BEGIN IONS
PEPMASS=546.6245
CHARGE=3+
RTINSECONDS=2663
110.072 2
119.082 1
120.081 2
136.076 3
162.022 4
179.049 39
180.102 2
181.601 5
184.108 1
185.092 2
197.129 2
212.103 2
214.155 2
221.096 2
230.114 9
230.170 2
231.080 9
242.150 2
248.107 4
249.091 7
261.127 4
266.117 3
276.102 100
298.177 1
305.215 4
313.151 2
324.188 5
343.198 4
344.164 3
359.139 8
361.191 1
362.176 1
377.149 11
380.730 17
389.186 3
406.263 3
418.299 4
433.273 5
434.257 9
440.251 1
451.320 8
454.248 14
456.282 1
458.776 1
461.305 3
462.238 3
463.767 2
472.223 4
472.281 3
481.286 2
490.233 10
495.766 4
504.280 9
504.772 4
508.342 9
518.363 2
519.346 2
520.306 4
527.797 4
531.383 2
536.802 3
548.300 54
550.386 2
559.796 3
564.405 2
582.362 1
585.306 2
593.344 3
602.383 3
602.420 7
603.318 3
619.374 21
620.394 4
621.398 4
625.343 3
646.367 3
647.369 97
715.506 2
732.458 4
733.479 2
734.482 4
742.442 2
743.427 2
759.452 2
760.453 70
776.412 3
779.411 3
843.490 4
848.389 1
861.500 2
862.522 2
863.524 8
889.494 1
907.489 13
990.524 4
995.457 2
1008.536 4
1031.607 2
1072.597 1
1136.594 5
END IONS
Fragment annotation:
179.05 y1
276.10 y2
389.19 y3
434.26 b1
548.30 b2
647.37 b3
760.45 b4
907.49 b5
1008.54 b6
1136.59 b7
742.44 b4-H2O
743.43 b4-NH3
843.49 b5-CH4SO
990.52 b6-H2O
1072.60 b7-CH4SO
406.26 a1
520.31 a2
619.37 a3
732.46 a4
212.10 TQ-H2O internal
214.16 QI-CO internal
221.10 M(+15.99)T-CO internal
230.11 TQ internal
231.08 M(+15.99)T-H2O internal
242.15 QI internal
249.09 M(+15.99)T internal
261.13 IM(+15.99) internal
343.20 TQI internal
344.16 IM(+15.99)T-H2O internal
359.14 M(+15.99)TQ-H2O internal
362.18 IM(+15.99)T internal
377.15 M(+15.99)TQ internal
456.28 TQIL internal
490.23 IM(+15.99)TQ internal
305.22 whole tag
Potential peptides:
- (+304.21)-ENVIM(+15.99)TQILPC(+57.02) [99%]
Modified residues: a TMTpro tag on the N-terminus, oxidation on M5 and carbamidomethylation on C11
Error: +1.7 ppm
Share of listed intensity explained: 70%
Source protein: Serine/threonine-protein phosphatase 2A 65 kDa regulatory subunit A alpha isoform (Ppp2r1a, Q76MZ3)
Position in protein: 319-329
Taxon: Mus musculus
Neutral mass: 1636.852 Da

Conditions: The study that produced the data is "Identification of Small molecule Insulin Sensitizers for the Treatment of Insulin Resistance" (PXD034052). Species sampled: Mus musculus. Recorded for this sample: multiplex: pooled TMTpro-16plex channels of mixed experimental conditions. Proteins were cut into peptides with trypsin. How were the spectra acquired? On Orbitrap Eclipse, using HCD.